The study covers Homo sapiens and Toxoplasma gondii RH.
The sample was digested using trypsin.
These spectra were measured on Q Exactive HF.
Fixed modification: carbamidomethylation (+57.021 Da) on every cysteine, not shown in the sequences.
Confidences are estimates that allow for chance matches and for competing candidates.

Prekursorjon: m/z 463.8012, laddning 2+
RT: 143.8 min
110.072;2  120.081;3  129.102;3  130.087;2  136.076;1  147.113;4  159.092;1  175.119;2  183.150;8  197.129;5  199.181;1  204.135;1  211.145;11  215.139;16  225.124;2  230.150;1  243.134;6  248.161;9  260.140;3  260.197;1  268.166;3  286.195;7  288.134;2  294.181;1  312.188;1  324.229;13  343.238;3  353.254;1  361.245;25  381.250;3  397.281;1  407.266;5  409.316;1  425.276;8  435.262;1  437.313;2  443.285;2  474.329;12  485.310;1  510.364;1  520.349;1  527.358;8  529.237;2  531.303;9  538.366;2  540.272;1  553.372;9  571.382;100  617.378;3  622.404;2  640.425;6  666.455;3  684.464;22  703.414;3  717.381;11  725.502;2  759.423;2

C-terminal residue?
Lysine, i.e. K.

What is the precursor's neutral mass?
925.588 Da, found by subtracting 1.00728 from the m/z and multiplying the difference by 2.

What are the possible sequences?
ELLPILTK
Match probability: 99%

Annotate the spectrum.
- y1, 147.113
- y2, 248.161
- y3, 361.245
- y4, 474.329
- y5, 571.382
- y5^2+, 286.195
- y6, 684.464
- b2, 243.134
- y1-H2O, 129.102
- y1-NH3, 130.087
- y2-H2O, 230.150
- y3-H2O, 343.238
- y5-H2O, 553.372
- y6-H2O, 666.455
- b2-H2O, 225.124
- b4-H2O, 435.262
- a2, 215.139
- int. LP-CO, 183.150
- int. LP, 211.145
- int. LLP, 324.229
- int. PILT, 425.276
- int. LLPI, 437.313

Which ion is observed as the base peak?
m/z 571.382 represents y5, namely the last 5 residues (PILTK), charge 1+.

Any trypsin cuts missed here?
No.

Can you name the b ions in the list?
b2.

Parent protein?
Putative GCN1 (BN1205_024090, A0A0F7UX84, Toxoplasma gondii), residues 2470 to 2477.